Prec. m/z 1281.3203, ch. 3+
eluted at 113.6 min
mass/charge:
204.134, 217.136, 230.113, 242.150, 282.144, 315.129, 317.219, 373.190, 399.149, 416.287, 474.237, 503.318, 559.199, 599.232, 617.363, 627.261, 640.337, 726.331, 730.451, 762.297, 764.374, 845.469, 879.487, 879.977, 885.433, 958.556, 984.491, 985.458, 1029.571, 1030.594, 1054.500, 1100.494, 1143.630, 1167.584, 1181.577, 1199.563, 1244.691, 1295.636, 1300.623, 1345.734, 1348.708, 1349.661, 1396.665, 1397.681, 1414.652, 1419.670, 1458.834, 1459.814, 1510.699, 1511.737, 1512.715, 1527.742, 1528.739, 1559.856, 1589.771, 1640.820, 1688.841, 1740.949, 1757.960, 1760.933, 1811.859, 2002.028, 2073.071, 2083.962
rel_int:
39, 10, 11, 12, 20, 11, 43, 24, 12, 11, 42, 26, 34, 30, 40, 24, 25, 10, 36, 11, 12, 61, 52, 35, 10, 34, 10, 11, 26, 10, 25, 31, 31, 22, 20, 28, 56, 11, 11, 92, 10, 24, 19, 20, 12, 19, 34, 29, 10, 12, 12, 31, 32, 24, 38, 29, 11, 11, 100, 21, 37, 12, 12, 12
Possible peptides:
1) MIQTPDADLDVTNIIQADEPTTLTTNALDLNSVLGK at M+1 (90%)
PTMs: none | Formula: C164H274N42O61S | Monoisotopic mass: 3839.9350 Da | Cleavages seen: 25 of 35 | Protein's organism: Homo sapiens | Measured neutral mass: 3840.939 Da (M+1 peak)
Ions assigned:
m/z 204.13: y2
m/z 217.14: a2
m/z 230.11: internal QT
m/z 242.15: internal IQ
m/z 315.13: internal QAD
m/z 317.22: y3
m/z 373.19: b3
m/z 399.15: internal PDAD
m/z 416.29: y4
m/z 474.24: b4
m/z 503.32: y5
m/z 617.36: y6
m/z 627.26: internal PDADLD
m/z 730.45: y7
m/z 845.47: y8
m/z 879.49: y17++
m/z 958.56: y9
m/z 985.46: b9
m/z 1100.49: b10
m/z 1143.63: y11
m/z 1199.56: b11
m/z 1244.69: y12
m/z 1300.62: b12
m/z 1345.73: y13
m/z 1414.65: b13
m/z 1458.83: y14
m/z 1510.70: b14-NH3
m/z 1527.74: b14
m/z 1528.74: b14 isotope
m/z 1559.86: y15
m/z 1640.82: b15
m/z 1740.95: y17-NH3
m/z 1757.96: y17
m/z 2002.03: y19
m/z 2073.07: y20
m/z 2083.96: b19

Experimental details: Species of origin: Homo sapiens. Experimental condition: strain: NB4; material: cells; medium: RPMI-1640; method: label-free nanoLC-MS/MS, Q Exactive, Top10 HCD. Enzymatic digestion was performed using trypsin. Fragmentation = HCD.